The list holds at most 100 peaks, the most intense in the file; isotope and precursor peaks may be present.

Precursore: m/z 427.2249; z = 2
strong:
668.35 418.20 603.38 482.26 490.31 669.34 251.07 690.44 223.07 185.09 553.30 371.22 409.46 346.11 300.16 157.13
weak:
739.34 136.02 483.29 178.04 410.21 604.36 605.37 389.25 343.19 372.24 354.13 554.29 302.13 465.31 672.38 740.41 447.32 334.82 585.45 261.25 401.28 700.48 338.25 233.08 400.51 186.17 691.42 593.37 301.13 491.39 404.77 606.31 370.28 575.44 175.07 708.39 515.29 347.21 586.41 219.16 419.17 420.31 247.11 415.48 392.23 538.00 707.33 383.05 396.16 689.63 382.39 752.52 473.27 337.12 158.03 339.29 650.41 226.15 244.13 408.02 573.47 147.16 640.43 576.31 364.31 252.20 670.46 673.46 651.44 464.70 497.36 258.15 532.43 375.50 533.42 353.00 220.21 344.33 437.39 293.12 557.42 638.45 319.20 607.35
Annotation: 223.07 is a2+, 233.08 is b2-H2O+, 251.07 is b2+, 261.25 is y2+, 346.11 is b3-H2O+, 371.22 is y3-H2O+, 389.25 is y3+, 418.20 is precursor-H2O++, 447.32 is b4-H2O+, 465.31 is b4+, 490.31 is y4+, 491.39 is y4+ 13C, 585.45 is y5-H2O+, 593.37 is b5+, 603.38 is y5+, 604.36 is y5+ 13C, 672.38 is y6-H2O+, 673.46 is y6-H2O+ 13C, 690.44 is y6+, 691.42 is y6+ 13C
Call: YSLTQNK
Certainty: almost certain, 99%
Molecular formula: C37H60N10O13 | Explained intensity: 48% | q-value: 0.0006 | Observed mass: 852.435 Da | Order not shown by the fragments: N6-K7

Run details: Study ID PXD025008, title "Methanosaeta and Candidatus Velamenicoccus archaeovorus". Sample conditions: run type: fraction series; organism: Methanosaeta and Candidatus Velamenicoccus archaeovorus (enrichment culture); material: cells; medium: methanogenic medium with limonene as carbon source; fraction: gel slice 02. Proteins were digested with trypsin. How were the spectra acquired? On LTQ Orbitrap Velos, using CID. Fragment tolerance: 0.5 m/z.